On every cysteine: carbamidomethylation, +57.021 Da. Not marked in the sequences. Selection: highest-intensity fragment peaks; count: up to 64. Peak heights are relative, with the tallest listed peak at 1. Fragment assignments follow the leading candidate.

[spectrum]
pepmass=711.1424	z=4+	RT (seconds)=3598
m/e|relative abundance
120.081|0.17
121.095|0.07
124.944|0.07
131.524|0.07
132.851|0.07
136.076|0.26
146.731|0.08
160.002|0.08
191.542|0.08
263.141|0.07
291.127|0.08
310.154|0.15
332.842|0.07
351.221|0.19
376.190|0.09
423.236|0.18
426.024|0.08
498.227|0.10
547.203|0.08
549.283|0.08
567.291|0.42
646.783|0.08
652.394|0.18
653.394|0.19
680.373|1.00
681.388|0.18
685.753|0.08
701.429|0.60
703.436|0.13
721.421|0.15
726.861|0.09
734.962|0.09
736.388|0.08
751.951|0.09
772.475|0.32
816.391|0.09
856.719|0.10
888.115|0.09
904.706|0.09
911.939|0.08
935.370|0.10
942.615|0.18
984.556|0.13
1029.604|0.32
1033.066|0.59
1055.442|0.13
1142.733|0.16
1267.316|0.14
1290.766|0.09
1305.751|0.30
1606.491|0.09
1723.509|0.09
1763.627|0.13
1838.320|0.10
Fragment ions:
701.429,y6
351.221,y6^2
772.475,y7
1029.604,y10
1305.751,y12
984.556,y18^2
1033.066,y19^2
310.154,b3
423.236,b4
567.291,b6
680.373,b7
549.283,b6-18
263.141,int. VY
376.190,int. DFI
120.081,imm F
136.076,imm Y
Shortlist:
#1 TAHISGLPPSTDFIVYLSGLAPSIRTK - 90%
Modified residues: none | Monoisotopic mass: 2840.5436 Da | Taxon: Homo sapiens | Neutral mass: 2840.540 Da

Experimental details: The sample derives from Homo sapiens. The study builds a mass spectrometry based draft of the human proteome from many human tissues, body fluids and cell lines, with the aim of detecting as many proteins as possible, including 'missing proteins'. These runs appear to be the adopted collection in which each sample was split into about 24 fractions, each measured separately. Proteolytic enzyme: trypsin. For these spectra the fragmentation method was HCD.